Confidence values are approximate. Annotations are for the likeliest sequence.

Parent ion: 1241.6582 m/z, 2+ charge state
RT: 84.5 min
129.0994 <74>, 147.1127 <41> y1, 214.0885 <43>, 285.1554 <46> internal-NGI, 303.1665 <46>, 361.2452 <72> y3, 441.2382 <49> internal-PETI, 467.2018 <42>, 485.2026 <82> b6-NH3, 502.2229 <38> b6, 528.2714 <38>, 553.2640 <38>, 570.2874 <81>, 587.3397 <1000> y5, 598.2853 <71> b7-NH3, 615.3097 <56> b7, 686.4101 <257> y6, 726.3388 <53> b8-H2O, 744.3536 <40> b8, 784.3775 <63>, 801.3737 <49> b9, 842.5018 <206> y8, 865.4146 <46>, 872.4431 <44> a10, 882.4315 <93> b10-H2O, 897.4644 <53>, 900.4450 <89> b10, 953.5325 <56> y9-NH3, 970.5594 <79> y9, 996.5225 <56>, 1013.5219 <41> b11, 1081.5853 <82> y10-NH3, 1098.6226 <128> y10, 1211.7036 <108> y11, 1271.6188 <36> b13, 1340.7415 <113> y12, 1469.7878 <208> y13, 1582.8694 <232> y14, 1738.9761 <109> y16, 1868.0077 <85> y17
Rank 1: SSGVNGIEGVIEEIQQGVVPETIK, 0.99
Elemental formula: C107H180N28O39; Bond coverage: 15 of 23; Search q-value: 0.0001; Order taken from the database: S1-G6, G17-V18, P20-E21, T22-I23

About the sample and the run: The peptides result from digestion with trypsin.